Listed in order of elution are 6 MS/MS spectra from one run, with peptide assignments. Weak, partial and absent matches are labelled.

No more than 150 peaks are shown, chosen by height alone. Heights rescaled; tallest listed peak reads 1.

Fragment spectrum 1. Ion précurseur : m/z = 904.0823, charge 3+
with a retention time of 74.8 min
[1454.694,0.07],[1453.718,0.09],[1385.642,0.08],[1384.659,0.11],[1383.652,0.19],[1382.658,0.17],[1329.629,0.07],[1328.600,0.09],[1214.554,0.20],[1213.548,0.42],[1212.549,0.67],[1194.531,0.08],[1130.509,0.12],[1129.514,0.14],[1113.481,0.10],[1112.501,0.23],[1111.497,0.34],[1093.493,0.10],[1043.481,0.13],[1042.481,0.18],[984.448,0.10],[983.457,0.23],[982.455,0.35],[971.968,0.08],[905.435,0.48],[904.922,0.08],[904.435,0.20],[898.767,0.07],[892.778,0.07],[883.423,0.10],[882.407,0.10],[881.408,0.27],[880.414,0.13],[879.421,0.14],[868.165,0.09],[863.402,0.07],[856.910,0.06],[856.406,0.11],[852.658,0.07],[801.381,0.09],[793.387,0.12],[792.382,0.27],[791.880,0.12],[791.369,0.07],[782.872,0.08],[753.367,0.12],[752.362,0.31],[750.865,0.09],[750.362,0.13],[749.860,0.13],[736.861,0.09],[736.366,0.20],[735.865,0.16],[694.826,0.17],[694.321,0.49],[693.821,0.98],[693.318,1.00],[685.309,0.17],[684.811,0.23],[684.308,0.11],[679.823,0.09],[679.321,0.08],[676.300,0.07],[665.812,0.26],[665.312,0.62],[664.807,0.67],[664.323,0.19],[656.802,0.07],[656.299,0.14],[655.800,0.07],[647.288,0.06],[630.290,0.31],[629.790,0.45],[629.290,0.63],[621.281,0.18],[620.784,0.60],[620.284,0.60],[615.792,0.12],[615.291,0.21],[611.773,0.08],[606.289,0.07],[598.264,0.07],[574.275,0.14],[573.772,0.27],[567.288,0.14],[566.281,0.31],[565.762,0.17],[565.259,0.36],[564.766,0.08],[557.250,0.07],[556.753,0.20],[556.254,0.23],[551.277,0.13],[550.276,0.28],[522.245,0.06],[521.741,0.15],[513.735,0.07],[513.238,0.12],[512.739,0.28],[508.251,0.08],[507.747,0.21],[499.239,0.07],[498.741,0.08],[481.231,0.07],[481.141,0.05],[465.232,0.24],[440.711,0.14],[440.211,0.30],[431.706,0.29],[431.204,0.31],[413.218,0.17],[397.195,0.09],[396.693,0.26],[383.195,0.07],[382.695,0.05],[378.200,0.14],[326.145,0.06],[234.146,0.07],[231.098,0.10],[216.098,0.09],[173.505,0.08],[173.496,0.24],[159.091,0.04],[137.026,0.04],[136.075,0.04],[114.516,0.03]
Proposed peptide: (fo)-RVEHNQSYSQAGITETEWTSGSSK (prob. 90%)
Elemental formula: C113H172N34O44; Mass error: -0.6 ppm; Source protein: Lamina-associated polypeptide 2, isoforms beta/gamma (TMPO, P42167); Measured neutral mass: 2709.225 Da; Residues whose order the peaks leave open: R1-E3, G21-S22, S23-K24
Interpreted peaks:
234.146 y2
378.200 y4
465.232 y5
566.281 y6
752.362 y7
881.408 y8
982.455 y9
1111.497 y10
556.254 y10^2+
1212.549 y11
1382.658 y13
791.369 y15^2+
413.218 b3
550.276 b4
664.323 b5
792.382 b6
396.693 b6^2+
879.421 b7
440.211 b7^2+
1042.481 b8
521.741 b8^2+
1129.514 b9
565.259 b9^2+
629.290 b10^2+
1328.600 b11
664.807 b11^2+
1385.642 b12
693.318 b12^2+
749.860 b13^2+
863.402 y8-H2O
1093.493 y10-H2O
1194.531 y11-H2O
598.264 y11-NH3^2+
782.872 y15-NH3^2+
647.288 b5-NH3
431.204 b7-H2O^2+
512.739 b8-H2O^2+
620.284 b10-H2O^2+
655.800 b11-H2O^2+
656.299 b11-NH3^2+
684.308 b12-H2O^2+
684.811 b12-NH3^2+
791.880 b14-NH3^2+
216.098 QS internal
231.098 TE internal
136.075 Imm-Y
159.091 Imm-W
397.195 b6^2+ 13C
431.706 b7-H2O^2+ 13C
440.711 b7^2+ 13C
513.238 b8-H2O^2+ 13C
513.735 b8-H2O^2+ 13C2
522.245 b8^2+ 13C
551.277 b4 13C
556.753 y10^2+ 13C
557.250 y10^2+ 13C2
565.762 b9^2+ 13C
567.288 y6 13C
620.784 b10-H2O^2+ 13C
621.281 b10-H2O^2+ 13C2
629.790 b10^2+ 13C
630.290 b10^2+ 13C2
656.802 b11-NH3^2+ 13C
665.312 b11^2+ 13C
665.812 b11^2+ 13C2
685.309 b12-NH3^2+ 13C
693.821 b12^2+ 13C
694.321 b12^2+ 13C2
694.826 b12^2+ 13C3
750.362 b13^2+ 13C
750.865 b13^2+ 13C2
753.367 y7 13C
793.387 b6 13C
882.407 y8 13C
983.457 y9 13C
1043.481 b8 13C
1112.501 y10 13C
1130.509 b9 13C
1213.548 y11 13C
1214.554 y11 13C2
1383.652 y13 13C
1384.659 y13 13C2

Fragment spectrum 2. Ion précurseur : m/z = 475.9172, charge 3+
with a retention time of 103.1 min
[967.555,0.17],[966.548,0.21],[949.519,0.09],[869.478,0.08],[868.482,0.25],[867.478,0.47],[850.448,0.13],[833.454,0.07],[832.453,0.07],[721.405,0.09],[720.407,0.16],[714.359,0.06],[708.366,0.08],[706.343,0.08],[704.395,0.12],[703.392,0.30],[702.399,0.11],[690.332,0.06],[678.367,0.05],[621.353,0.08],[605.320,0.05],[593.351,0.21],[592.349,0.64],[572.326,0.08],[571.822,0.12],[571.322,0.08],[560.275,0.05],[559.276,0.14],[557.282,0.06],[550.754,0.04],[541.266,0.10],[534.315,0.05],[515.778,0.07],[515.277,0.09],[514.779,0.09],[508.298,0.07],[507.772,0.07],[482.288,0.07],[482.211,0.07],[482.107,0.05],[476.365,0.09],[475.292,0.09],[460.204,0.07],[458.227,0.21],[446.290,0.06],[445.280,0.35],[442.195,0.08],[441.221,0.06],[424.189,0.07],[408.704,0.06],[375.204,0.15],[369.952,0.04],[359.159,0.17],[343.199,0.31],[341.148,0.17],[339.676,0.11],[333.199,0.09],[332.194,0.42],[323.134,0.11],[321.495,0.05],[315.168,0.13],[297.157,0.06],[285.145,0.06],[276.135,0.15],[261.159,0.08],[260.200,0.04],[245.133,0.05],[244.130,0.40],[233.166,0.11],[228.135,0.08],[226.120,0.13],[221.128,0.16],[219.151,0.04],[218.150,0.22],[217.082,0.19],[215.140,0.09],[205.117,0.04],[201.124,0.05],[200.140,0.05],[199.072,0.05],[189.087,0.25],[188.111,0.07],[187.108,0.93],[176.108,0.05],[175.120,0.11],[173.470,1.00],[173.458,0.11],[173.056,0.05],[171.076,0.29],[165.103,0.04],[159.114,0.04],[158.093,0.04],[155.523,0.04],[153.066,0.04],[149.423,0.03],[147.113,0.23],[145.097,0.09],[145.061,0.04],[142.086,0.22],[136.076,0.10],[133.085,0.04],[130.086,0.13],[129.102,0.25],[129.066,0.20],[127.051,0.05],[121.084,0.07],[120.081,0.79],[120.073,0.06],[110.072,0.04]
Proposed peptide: TDGK(cm)VFQFLNAK (prob. 75%); else none of these (prob. 25%)
Measured neutral mass: 1424.730 Da
Interpreted peaks:
147.113 y1
218.150 y2
332.194 y3
445.280 y4
592.349 y5
720.407 y6
867.478 y7
966.548 y8
217.082 b2
460.204 b4
559.276 b5
706.343 b6
129.102 y1-H2O
130.086 y1-NH3
200.140 y2-H2O
201.124 y2-NH3
315.168 y3-NH3
850.448 y7-NH3
949.519 y8-NH3
199.072 b2-H2O
442.195 b4-H2O
541.266 b5-H2O
408.704 b7-H2O^2+
189.087 a2
343.199 GK(cm)V internal
359.159 DGK(cm) internal
375.204 VFQ internal
458.227 DGK(cm)V internal
120.081 Imm-F
121.084 Imm-F 13C
219.151 y2 13C
333.199 y3 13C
560.275 b5 13C
593.351 y5 13C
721.405 y6 13C
868.482 y7 13C
869.478 y7 13C2
967.555 y8 13C

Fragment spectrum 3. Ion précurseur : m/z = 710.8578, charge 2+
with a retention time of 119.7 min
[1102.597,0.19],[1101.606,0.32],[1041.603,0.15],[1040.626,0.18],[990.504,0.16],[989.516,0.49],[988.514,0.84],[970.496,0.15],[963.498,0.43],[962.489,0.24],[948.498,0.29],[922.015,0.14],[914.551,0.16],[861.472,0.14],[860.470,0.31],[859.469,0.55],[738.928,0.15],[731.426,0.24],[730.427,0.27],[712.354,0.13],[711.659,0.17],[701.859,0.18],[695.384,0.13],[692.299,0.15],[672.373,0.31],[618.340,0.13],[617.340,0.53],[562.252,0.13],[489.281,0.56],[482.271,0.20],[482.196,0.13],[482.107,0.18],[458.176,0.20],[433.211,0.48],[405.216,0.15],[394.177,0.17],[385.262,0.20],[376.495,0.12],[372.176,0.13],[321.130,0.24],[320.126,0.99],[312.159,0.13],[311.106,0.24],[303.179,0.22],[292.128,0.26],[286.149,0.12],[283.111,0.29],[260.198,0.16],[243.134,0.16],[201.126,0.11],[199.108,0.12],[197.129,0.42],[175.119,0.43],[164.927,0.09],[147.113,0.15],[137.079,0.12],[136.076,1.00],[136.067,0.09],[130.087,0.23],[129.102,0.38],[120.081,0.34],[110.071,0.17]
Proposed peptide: (fo)-QYLEELQSVQR (prob. 90%)
Elemental formula: C61H97N17O22; Mass error: +1.2 ppm; Source protein: Myosin phosphatase Rho-interacting protein (MPRIP, Q6WCQ1); Measured neutral mass: 1419.701 Da; Residues whose order the peaks leave open: Q1-Y2, S8-V9
Interpreted peaks:
175.119 y1
303.179 y2
489.281 y4
617.340 y5
730.427 y6
859.469 y7
988.514 y8
1101.606 y9
320.126 b2
433.211 b3
562.252 b4
286.149 y2-NH3
970.496 y8-H2O
292.128 a2
405.216 a3
701.859 precursor-H2O^2+
243.134 LE internal
372.176 LEE internal
136.076 Imm-Y
137.079 Imm-Y 13C
321.130 b2 13C
618.340 y5 13C
731.426 y6 13C
860.470 y7 13C
861.472 y7 13C2
989.516 y8 13C

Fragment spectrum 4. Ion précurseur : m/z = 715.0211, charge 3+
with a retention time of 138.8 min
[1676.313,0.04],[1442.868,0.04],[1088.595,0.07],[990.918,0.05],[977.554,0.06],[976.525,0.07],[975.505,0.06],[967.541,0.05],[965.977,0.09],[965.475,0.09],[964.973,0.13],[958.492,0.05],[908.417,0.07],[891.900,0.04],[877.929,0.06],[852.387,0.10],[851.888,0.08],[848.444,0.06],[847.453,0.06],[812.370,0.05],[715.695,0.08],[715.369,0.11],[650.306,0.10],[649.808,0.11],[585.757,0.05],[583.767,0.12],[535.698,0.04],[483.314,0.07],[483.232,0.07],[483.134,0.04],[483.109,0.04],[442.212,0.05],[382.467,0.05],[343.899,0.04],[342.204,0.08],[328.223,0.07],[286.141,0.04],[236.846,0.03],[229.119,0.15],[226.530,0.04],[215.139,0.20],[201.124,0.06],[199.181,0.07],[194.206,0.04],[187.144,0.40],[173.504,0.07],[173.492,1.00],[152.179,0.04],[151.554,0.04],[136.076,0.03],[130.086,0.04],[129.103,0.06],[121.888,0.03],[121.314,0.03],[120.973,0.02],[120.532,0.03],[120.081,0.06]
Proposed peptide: TILLSTTDPADFAVAEALEK + a calcium ion in place of two protons (+37.947 Da) (site open) (prob. 40%); else none of these (prob. 60%)
Measured neutral mass: 2142.041 Da
Interpreted peaks:
851.888 y16^2+
908.417 y17^2+
964.973 y18^2+
215.139 b2
328.223 b3
129.103 y1-H2O
130.086 y1-NH3
187.144 a2
120.081 Imm-F
852.387 y16^2+ 13C
965.475 y18^2+ 13C
965.977 y18^2+ 13C2

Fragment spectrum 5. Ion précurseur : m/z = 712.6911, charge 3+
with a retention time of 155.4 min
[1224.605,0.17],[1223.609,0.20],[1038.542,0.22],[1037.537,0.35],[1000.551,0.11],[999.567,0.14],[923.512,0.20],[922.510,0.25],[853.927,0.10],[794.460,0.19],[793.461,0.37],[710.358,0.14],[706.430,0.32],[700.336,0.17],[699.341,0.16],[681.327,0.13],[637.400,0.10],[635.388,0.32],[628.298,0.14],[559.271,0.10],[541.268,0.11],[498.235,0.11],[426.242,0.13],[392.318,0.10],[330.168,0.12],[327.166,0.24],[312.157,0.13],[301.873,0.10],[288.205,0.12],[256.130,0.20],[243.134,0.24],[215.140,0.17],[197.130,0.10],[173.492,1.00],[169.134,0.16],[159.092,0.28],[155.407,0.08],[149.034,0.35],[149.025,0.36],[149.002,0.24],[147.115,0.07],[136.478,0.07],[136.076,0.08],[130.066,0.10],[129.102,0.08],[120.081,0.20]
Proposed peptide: TIS(fo)QTSAPVWDESASFLIR (prob. 50%); else (fo)-TISQTSAPVWDESASFLIR (prob. 30%); else T(fo)ISQTSAPVWDESASFLIR (prob. 5%); else none of these (prob. 15%)
These differ only in where the modification sits.
Source protein: Extended synaptotagmin-1 (ESYT1, Q9BSJ8); Measured neutral mass: 2135.051 Da
Interpreted peaks (best match):
288.205 y2
635.388 y5
706.430 y6
793.461 y7
922.510 y8
1037.537 y9
1223.609 y10
710.358 y12^2+
215.140 b2
330.168 b3
559.271 b5
197.130 b2-H2O
312.157 b3-H2O
541.268 b5-H2O
628.298 b6-H2O
699.341 b7-H2O
256.130 SAP internal
498.235 PVWD internal
120.081 Imm-F
159.092 Imm-W
794.460 y7 13C
923.512 y8 13C
1038.542 y9 13C
1224.605 y10 13C

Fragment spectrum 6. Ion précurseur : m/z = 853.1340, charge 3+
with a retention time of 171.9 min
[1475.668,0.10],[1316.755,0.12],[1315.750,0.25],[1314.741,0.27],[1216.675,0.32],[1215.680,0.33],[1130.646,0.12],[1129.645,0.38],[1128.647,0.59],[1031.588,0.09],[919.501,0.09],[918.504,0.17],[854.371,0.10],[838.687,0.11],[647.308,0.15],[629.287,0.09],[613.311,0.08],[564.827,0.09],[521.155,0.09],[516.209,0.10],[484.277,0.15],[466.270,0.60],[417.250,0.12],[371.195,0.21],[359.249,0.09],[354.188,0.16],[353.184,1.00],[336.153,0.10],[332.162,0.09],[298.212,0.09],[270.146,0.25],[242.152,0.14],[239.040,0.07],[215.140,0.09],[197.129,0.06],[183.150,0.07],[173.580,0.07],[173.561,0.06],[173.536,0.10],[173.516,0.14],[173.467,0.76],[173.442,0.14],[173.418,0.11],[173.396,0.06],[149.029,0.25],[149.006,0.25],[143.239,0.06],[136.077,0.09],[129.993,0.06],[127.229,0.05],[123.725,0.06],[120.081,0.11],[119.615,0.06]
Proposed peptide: (fo)-QITIIDSPSFIVSPLNSSSALALR (prob. 40%); else none of these (prob. 60%)
Measured neutral mass: 2556.380 Da
Interpreted peaks:
918.504 y9
1031.588 y10
1128.647 y11
564.827 y11^2+
1215.680 y12
1314.741 y13
270.146 b2
371.195 b3
484.277 b4
353.184 b3-H2O
466.270 b4-H2O
242.152 a2
197.129 IT-H2O internal
215.140 IT internal
298.212 LAL internal
332.162 PSF internal
120.081 Imm-F
354.188 b3-H2O 13C
919.501 y9 13C
1129.645 y11 13C
1130.646 y11 13C2
1216.675 y12 13C
1315.750 y13 13C
1316.755 y13 13C2

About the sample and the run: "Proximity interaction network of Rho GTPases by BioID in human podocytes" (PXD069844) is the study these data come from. In terms of species, the sample is from Homo sapiens. Recorded for this sample: material: immortalized podocytes, streptavidin pulldown; treatment: BioID bait Cdc42; genotype: wild type. The proteins had been digested by trypsin. The instrument used was Orbitrap Fusion.